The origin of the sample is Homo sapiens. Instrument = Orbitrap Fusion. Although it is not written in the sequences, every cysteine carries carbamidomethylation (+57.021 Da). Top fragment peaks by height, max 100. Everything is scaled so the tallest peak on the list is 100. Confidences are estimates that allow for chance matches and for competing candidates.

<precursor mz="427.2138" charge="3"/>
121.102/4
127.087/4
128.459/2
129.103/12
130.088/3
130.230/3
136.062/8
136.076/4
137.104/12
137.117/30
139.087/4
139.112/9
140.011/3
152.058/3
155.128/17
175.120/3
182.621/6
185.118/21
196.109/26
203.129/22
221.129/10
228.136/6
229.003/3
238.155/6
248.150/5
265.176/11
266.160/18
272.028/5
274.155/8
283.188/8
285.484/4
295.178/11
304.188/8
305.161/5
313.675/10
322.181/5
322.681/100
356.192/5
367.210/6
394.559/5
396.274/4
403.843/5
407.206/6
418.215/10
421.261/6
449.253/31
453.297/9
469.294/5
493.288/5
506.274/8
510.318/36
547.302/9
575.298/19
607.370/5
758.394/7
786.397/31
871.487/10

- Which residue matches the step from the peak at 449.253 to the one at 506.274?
  The gap comes to 57.021. The residue that fits is glycine (G), residue mass 57.021.

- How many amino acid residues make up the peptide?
  Residues: 13.

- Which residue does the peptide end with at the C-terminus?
  The residue is lysine (K).

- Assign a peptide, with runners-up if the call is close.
  AR[Label:13C(6)15N(4)]GPGGS[Phospho]PGGLQK[Label:13C(6)15N(2)] (confidence 99%)

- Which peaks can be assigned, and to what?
  y1 155.128; y2 283.188; y3 396.274; y4 453.297; y5 510.318; y6 607.370; y6²⁺ 304.188; b2 238.155; b3 295.178; b5 449.253; b6 506.274; y1-H2O 137.117; y2-H2O 265.176; y2-NH3 266.160; y5-NH3 493.288; y8-H3PO4²⁺ 367.210; b2-NH3 221.129; b3-H2O²⁺ 139.087; b7-H3PO4 575.298; b10-H3PO4 786.397; a5 421.261; prec-H3PO4³⁺ 394.559; int GGL 228.136; int GGLQ 356.192

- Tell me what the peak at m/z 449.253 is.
  The m/z 449.253 peak is b5, meaning the first 5 residues (ARGPG), charge 1+.

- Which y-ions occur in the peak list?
  y1, y2, y3, y4, y5 and y6.